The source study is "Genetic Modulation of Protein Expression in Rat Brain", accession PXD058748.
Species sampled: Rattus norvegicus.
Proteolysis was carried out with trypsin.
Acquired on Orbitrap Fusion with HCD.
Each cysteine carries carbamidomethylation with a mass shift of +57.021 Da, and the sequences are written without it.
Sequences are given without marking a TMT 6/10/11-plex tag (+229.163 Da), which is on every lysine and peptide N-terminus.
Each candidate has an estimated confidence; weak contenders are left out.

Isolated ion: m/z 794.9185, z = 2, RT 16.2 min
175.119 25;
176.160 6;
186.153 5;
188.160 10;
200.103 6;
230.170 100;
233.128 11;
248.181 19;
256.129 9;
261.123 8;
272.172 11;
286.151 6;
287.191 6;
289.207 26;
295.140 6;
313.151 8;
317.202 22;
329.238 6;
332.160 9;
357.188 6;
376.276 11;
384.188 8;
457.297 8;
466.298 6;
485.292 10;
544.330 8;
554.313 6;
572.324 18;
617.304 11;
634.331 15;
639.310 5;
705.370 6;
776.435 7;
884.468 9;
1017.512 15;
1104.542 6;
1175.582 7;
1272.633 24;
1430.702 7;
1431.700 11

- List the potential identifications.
  SPASPSQAPYAQR (very strong)

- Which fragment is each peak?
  {"175.119": "y1", "634.331": "y5", "705.370": "y6", "1017.512": "y9", "1104.542": "y10", "1175.582": "y11", "1272.633": "y12", "317.202": "b1", "485.292": "b3", "572.324": "b4", "884.468": "b7", "286.151": "y2-NH3", "357.188": "y3-NH3", "617.304": "y5-NH3", "554.313": "b4-H2O", "289.207": "a1", "457.297": "a3", "544.330": "a4", "200.103": "QA internal", "233.128": "PY-CO internal", "256.129": "PAS internal", "261.123": "PY internal", "295.140": "PSQ-H2O internal", "313.151": "PSQ internal", "332.160": "APY internal", "384.188": "PSQA internal", "230.170": "whole tag"}

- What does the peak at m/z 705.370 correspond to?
  The peak at m/z 705.370 comes from y6, that is, the last 6 residues (APYAQR), charge 1+.

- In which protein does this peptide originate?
  Cytoplasmic polyadenylation element binding protein 3 (Cpeb3, D4AD99), residues 257 to 269.

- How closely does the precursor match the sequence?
  The deviation from the calculated m/z of 794.9177 is +1.0 ppm.

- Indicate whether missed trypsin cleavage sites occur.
  There are none.